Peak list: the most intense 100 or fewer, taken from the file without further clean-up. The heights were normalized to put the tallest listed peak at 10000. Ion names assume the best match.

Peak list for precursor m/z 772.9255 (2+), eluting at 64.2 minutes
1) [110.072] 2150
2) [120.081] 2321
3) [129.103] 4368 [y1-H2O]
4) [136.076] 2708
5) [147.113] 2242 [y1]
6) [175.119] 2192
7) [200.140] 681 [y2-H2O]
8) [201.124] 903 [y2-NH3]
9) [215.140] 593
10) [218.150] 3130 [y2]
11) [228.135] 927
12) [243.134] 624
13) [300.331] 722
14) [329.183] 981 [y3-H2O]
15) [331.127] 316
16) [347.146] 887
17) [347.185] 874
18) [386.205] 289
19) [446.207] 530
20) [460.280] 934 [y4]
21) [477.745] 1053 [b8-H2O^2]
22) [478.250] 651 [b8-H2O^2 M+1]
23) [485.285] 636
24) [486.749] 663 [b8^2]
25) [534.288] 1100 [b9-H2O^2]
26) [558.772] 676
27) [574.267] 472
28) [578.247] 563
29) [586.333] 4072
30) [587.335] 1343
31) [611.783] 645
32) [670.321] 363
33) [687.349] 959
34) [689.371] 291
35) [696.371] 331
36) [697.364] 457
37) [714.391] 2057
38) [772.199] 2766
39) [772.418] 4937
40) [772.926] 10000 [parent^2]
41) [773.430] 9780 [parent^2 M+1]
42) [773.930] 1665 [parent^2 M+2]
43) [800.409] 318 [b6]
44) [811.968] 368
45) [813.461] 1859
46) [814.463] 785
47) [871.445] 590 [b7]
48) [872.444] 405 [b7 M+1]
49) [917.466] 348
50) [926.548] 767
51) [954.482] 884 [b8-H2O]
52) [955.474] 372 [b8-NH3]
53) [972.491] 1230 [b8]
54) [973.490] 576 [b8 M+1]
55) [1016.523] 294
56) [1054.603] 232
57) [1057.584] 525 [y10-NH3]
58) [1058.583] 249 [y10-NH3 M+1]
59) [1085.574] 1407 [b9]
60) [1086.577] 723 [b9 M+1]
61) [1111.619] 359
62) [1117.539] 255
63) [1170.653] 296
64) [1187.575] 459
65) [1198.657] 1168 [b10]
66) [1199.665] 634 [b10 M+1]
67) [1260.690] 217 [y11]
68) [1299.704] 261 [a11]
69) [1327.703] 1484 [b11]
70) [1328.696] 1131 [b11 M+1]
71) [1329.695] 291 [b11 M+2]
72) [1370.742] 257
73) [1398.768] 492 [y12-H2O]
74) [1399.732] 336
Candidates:
* QRWESIATILEAK (99%)
Chemical formula: C69H113N19O21
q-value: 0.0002
Protein: Chromosome-associated kinesin KIF4 (Kif4, P33174)
Organism: Mus musculus

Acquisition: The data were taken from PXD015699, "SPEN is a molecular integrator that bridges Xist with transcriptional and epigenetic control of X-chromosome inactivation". Material from Mus musculus was analysed. Sample conditions: material: nuclear extract; extract: GFP-trap immunoprecipitate. Proteins were subjected to digestion with trypsin. Fragment spectra were generated by HCD and measured on Q Exactive HF-X.